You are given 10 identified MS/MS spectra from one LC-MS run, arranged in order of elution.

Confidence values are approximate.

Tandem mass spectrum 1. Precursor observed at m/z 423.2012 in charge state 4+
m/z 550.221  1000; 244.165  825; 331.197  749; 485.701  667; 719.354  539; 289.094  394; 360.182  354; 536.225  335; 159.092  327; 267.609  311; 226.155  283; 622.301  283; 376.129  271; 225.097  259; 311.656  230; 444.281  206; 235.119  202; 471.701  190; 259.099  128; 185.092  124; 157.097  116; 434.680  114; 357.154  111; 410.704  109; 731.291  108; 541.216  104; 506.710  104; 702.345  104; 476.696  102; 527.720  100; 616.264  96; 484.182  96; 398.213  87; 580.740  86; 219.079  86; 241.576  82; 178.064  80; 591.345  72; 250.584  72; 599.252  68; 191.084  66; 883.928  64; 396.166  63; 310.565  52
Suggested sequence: SGSHDSRDQEFISPK
Match probability: 90%
Fragment annotation:
  157.097 y3-18(2+)
  185.092 int. SP
  225.097 int. SH
  226.155 y2-18
  244.165 y2
  331.197 y3
  444.281 y4
  476.696 b9-18(2+)
  484.182 b5
  485.701 b9(2+)
  541.216 b10-18(2+)
  550.221 b10(2+)
  591.345 y5

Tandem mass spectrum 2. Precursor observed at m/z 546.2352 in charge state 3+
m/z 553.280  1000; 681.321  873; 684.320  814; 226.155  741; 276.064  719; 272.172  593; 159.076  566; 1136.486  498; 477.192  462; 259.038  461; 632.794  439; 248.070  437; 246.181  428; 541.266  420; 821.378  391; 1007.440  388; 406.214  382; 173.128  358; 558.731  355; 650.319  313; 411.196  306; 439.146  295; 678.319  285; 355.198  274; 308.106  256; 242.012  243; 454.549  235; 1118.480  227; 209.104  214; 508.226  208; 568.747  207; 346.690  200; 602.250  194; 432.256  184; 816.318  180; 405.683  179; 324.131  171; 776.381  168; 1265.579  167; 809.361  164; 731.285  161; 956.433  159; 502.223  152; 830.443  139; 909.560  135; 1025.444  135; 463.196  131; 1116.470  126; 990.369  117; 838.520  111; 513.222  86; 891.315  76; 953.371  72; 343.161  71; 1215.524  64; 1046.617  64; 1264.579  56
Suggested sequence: DC[Carbamidomethyl]PKEGEHMFC[Carbamidomethyl]VK
Match probability: 99%
Fragment annotation:
  226.155 int. PK
  246.181 y2
  248.070 a2
  276.064 b2
  308.106 int. FC[Carbamidomethyl]
  324.131 int. GEH
  355.198 int. PKE
  406.214 y3
  411.196 y6(2+)
  439.146 int. MFC[Carbamidomethyl]
  454.549 y11(3+)
  477.192 b8(2+)
  553.280 y4
  568.747 y9(2+)
  632.794 y10(2+)
  678.319 int. PKEGEH
  681.321 y11(2+)
  684.320 y5
  816.318 b7
  821.378 y6
  953.371 b8
  1007.440 y8
  1118.480 y9-18
  1136.486 y9
  1264.579 y10

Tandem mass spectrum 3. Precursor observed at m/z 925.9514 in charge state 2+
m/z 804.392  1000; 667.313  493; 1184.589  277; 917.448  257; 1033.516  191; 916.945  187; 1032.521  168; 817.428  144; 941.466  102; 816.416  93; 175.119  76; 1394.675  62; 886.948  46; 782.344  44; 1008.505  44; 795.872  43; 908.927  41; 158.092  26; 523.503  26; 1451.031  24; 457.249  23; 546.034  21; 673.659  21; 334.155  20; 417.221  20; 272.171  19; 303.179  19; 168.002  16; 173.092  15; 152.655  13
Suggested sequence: KDGREQELIDSYQGGR
Match probability: 90%
Fragment annotation:
  158.092 y1-17
  175.119 y1
  417.221 y4
  457.249 b4
  667.313 y6
  782.344 y7
  795.872 y14-17(2+)
  804.392 y14(2+)
  916.945 prec-18(2+)
  917.448 prec-17(2+)
  1008.505 y9
  1184.589 b10
  1394.675 y12

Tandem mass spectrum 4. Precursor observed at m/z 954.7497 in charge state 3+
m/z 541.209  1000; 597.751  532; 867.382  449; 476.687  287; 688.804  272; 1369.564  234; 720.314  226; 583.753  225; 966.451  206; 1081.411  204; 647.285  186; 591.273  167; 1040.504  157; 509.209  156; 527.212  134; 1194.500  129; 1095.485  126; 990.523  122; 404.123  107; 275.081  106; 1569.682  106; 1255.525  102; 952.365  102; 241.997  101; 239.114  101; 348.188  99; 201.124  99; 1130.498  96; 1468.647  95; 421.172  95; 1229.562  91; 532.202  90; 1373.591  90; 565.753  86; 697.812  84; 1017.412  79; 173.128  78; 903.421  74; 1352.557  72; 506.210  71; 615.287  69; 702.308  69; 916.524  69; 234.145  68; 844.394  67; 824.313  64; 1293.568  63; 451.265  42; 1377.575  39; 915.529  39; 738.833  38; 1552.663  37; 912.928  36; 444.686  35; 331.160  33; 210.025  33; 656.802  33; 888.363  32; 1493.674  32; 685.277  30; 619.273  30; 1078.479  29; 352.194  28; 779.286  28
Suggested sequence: GSHSHGM[Oxidation]GGQEIVTVNC[Carbamidomethyl]EVFENENSK
Match probability: 99%
Fragment annotation:
  173.128 int. VT-28
  201.124 int. VT
  234.145 y2
  275.081 int. NC[Carbamidomethyl]
  331.160 y3-17
  348.188 y3
  404.123 int. NC[Carbamidomethyl]E
  476.687 b10(2+)
  506.210 b5
  532.202 b11-18(2+)
  541.209 b11(2+)
  591.273 y5
  597.751 b12(2+)
  647.285 b13(2+)
  688.804 b14-18(2+)
  697.812 b14(2+)
  702.308 y6-18
  720.314 y6
  738.833 b15-17(2+)
  824.313 b9
  867.382 y7
  952.365 b10
  966.451 y8
  1017.412 b11-64
  1078.479 y9-17
  1081.411 b11
  1095.485 y9
  1130.498 b12-64
  1194.500 b12
  1229.562 b13-64
  1255.525 y10
  1293.568 b13
  1369.564 y11
  1377.575 b14-17
  1468.647 y12
  1493.674 b15
  1552.663 y13-17
  1569.682 y13

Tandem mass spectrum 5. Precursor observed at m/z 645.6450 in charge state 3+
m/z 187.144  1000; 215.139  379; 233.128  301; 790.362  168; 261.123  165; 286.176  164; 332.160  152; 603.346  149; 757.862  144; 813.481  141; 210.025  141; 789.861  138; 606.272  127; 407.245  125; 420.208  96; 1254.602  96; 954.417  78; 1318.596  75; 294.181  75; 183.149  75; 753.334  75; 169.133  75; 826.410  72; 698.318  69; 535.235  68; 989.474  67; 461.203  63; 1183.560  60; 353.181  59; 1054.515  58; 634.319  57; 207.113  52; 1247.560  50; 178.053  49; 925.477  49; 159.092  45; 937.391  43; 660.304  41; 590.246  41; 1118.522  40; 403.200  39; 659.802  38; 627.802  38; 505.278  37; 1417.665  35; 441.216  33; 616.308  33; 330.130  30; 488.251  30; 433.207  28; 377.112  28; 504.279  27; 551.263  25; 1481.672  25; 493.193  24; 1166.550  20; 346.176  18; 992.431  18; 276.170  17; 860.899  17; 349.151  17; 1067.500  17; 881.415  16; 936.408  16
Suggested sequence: TLAAPYAEEYKEQM[Oxidation]FK
Match probability: 99%
Fragment annotation:
  187.144 a2
  215.139 b2
  233.128 int. PY-28
  261.123 int. PY
  276.170 y2-18
  286.176 b3
  294.181 y2
  330.130 int. AEE
  332.160 int. APY
  403.200 int. AAPY
  441.216 y3
  461.203 int. PYAE
  493.193 int. YAEE
  505.278 y4-64
  551.263 y4-18
  590.246 int. PYAEE
  627.802 y10-64(2+)
  634.319 y5-64
  659.802 y10(2+)
  660.304 y10(2+) iso1
  698.318 y5
  757.862 y12-64(2+)
  789.861 y12(2+)
  790.362 y12(2+) iso1
  826.410 y6
  860.899 y14(2+)
  925.477 y7-64
  989.474 y7
  1054.515 y8-64
  1118.522 y8
  1183.560 y9-64
  1247.560 y9
  1254.602 y10-64
  1318.596 y10
  1417.665 y11-64
  1481.672 y11

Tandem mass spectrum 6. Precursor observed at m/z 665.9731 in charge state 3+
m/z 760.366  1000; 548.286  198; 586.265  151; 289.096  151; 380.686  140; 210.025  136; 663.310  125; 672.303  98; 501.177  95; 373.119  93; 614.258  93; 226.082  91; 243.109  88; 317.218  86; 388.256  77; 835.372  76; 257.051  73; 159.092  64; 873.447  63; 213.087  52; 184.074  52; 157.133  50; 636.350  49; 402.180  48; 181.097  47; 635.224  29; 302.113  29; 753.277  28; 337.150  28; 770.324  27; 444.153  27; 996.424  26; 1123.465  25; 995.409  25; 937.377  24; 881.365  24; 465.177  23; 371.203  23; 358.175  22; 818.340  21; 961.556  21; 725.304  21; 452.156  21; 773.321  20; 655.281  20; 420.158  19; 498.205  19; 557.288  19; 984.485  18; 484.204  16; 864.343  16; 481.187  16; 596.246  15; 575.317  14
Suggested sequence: NQKWDYC[Carbamidomethyl]QIPDC[Carbamidomethyl]AGLK
Match probability: 99%
Fragment annotation:
  159.092 immonium W
  213.087 int. PD
  226.082 b2-17
  243.109 b2
  289.096 int. C[Carbamidomethyl]Q
  302.113 int. WD
  317.218 y3
  371.203 b3
  373.119 int. PDC[Carbamidomethyl]
  380.686 y7(2+)
  388.256 y4
  402.180 int. C[Carbamidomethyl]QI
  444.153 int. PDC[Carbamidomethyl]A
  452.156 int. YC[Carbamidomethyl]Q
  465.177 int. WDY
  498.205 b7(2+)
  501.177 int. PDC[Carbamidomethyl]AG
  548.286 y5
  557.288 b4
  614.258 int. PDC[Carbamidomethyl]AGL
  655.281 b5-17
  663.310 y6
  672.303 b5
  760.366 y7
  818.340 b6-17
  835.372 b6
  873.447 y8
  984.485 y9-17
  995.409 b7
  1123.465 b8

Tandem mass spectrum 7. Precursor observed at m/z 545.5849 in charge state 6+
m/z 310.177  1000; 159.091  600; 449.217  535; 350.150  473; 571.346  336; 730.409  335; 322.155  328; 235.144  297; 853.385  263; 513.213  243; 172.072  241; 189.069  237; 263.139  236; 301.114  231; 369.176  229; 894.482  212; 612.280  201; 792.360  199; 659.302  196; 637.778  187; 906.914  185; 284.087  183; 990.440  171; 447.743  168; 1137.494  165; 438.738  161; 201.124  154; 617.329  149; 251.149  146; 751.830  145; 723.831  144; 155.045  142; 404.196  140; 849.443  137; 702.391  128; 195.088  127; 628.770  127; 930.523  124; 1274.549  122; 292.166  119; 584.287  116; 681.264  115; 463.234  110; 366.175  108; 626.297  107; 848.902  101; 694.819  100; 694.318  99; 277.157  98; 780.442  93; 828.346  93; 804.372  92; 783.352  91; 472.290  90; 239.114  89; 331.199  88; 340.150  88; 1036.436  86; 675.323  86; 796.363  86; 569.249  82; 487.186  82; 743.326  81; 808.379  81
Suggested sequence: VYWYLMGMGNEIDIHTAHFHGHSFDYK
Match probability: 99%
Fragment annotation:
  159.091 immonium W
  235.144 a2
  263.139 b2
  292.166 y2-18
  301.114 int. GNE
  310.177 y2
  366.175 int. DIH
  449.217 b3
  463.234 int. WYL
  513.213 int. YWY
  584.287 a4
  612.280 b4
  626.297 int. YWYL
  659.302 y5
  723.831 y12(2+)
  783.352 y13-18(2+)
  792.360 y13(2+)
  796.363 y6
  848.902 y14(2+)
  853.385 y7
  990.440 y8

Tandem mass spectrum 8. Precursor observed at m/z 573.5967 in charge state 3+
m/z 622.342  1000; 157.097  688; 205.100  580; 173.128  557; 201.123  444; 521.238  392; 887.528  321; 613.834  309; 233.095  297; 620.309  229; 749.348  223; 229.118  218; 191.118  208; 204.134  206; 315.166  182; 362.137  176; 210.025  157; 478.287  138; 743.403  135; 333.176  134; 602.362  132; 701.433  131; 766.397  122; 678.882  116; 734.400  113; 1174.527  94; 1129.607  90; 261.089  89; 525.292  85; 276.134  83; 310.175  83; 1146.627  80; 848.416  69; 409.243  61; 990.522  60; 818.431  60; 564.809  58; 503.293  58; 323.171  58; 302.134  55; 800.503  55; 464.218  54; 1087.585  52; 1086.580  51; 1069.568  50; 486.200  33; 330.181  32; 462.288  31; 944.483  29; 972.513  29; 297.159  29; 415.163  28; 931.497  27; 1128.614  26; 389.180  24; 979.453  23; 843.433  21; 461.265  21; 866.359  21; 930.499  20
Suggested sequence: AFGYSVDMVEVGMEGK
Match probability: 99%
Fragment annotation:
  191.118 a2
  204.134 y2
  276.134 b3
  302.134 int. SVD
  315.166 y3-18
  333.176 y3
  464.218 y4
  521.238 y5
  620.309 y6
  749.348 y7
  848.416 y8
  979.453 y9

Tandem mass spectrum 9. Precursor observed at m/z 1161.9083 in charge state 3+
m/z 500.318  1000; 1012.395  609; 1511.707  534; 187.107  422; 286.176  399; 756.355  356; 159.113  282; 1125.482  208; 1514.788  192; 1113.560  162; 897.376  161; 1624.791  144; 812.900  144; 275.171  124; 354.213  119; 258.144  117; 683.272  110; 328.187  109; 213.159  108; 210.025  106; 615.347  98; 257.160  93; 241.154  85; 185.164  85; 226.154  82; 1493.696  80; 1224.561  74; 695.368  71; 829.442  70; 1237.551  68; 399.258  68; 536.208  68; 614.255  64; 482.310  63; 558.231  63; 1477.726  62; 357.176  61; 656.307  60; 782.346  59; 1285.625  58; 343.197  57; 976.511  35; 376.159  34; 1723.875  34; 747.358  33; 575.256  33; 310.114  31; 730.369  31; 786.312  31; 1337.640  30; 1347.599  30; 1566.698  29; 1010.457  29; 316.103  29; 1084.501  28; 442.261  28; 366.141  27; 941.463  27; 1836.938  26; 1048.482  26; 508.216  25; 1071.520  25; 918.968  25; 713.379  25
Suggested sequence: SVVLDQANNFQAMTQLVIPEGDHFVDDPKQK
Match probability: 99%
Fragment annotation:
  159.113 a2
  185.164 int. VL-28
  187.107 b2
  213.159 int. VL
  226.154 int. PK
  257.160 y2-18
  258.144 y2-17
  275.171 y2
  286.176 b3
  310.114 int. GDH
  328.187 int. VLD
  343.197 int. TQL
  354.213 int. PKQ
  357.176 y6-17(2+)
  376.159 int. NNF
  399.258 b4
  482.310 y4-18
  500.318 y4
  536.208 int. PEGDH
  615.347 y5
  683.272 int. PEGDHF
  695.368 b7-18
  713.379 b7
  730.369 y6
  747.358 y13-18(2+)
  756.355 y13(2+)
  812.900 y14(2+)
  829.442 y7
  918.968 y16(2+)
  941.463 b9
  976.511 y8
  1071.520 b10-17
  1113.560 y9
  1285.625 y11
  1493.696 y13-18
  1511.707 y13
  1624.791 y14
  1723.875 y15
  1836.938 y16

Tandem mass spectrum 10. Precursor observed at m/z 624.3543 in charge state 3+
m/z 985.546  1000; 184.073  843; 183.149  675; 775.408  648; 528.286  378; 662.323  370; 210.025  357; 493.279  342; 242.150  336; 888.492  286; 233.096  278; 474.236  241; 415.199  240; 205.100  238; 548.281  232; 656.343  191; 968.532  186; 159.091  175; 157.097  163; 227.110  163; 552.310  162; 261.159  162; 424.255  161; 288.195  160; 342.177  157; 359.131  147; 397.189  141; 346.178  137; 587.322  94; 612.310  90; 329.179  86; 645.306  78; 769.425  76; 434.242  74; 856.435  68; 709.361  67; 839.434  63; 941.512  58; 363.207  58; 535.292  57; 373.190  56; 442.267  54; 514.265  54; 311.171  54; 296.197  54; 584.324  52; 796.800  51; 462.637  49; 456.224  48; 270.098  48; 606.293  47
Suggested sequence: TMLQISIVPIINNWTK
Match probability: 99%
Fragment annotation:
  159.091 immonium W
  205.100 a2
  233.096 b2
  242.150 int. LQ
  311.171 int. QIS-18
  329.179 int. QIS
  342.177 int. INN
  346.178 b3
  373.190 int. MLQ
  434.242 y3
  442.267 int. LQIS
  456.224 b4-18
  474.236 b4
  493.279 y8(2+)
  548.281 y4
  552.310 int. PIINN
  587.322 b5
  645.306 y5-17
  656.343 b6-18
  662.323 y5
  769.425 b7-18
  775.408 y6
  888.492 y7
  968.532 y8-17
  985.546 y8

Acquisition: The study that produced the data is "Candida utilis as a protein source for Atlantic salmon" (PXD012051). The sample was taken from Salmo salar. Atlantic salmon were fed a fishmeal control diet or diets with soybean meal and/or Candida utilis yeast to study distal intestine responses and plasma proteome changes. Plasma from four fish per diet (fishmeal, soybean meal, soybean meal plus 200 g/kg C. utilis, fishmeal plus 200 g/kg C. utilis) was sampled after 30 days of feeding and analysed by label-free proteomics. Conditions of this sample: material: blood plasma. Protease: trypsin. Mass spectrometer: Q Exactive.